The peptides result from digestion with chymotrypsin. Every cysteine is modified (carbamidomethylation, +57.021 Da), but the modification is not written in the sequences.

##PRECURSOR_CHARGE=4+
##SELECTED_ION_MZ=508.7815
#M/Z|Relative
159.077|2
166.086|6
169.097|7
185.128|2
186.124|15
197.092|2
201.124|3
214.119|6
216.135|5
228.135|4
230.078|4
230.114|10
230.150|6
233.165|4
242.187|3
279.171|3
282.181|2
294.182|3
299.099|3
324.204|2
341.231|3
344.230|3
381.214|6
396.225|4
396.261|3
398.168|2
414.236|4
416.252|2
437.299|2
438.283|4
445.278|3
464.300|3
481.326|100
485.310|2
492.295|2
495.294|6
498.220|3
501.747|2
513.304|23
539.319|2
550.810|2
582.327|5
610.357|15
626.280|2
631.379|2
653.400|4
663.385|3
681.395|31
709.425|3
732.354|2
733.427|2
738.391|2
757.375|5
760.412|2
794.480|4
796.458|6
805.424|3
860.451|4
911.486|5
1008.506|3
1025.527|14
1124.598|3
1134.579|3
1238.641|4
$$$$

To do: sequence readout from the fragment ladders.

In neutral form, the 4+ precursor at m/z 508.7815 has a mass of 2031.097 Da.

From the C-terminus, the y series, with water plus one proton (19.018) as its origin:
y1 166.086: +147.068 = F
y2 294.182: +128.096 = K
y3 381.214: +87.032 = S
y? 709.425: +328.211 = a gap, left open
y? 796.458: +87.033 = S
y? 911.486: +115.028 = D
y? 1025.527: +114.041 = N
y? 1124.598: +99.071 = V
y? 1238.641: +114.043 = N
Taking the last y ion from MH+ leaves 793.46 = a gap, left open

b ions: N-terminus first, starting mass one proton (1.007):
b? 414.236: +413.229 = a gap, left open
b? 513.304: +99.068 = V
b? 610.357: +97.053 = P
b? 681.395: +71.038 = A
b? 794.480: +113.085 = L/I

These singly charged ions give only part of the sequence: {413.229}VPALNVNDS{328.211}SKF. Any L could be I.

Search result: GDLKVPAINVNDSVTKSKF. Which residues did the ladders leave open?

413.229 = GDLK (calculated 413.227)
328.211 = VTK (calculated 328.211)
Its calculated mass is 2031.100 Da, and the precursor gives 2031.097.

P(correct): 99%
Fragment ions:
y1	166.086
int PAI	282.181
y2	294.182
int KSK	344.230
y3	381.214
b4-H2O	396.225
int KVPA	396.261
b4	414.236
int SVTK	416.252
int TKSK	445.278
a5	485.310
b5-H2O	495.294
b5	513.304
b6	610.357
a7	653.400
b7-H2O	663.385
b7	681.395
y6	709.425
y14^2	760.412
b8	794.480
y7	796.458
y8	911.486
y9-NH3	1008.506
y9	1025.527
y10	1124.598
y11	1238.641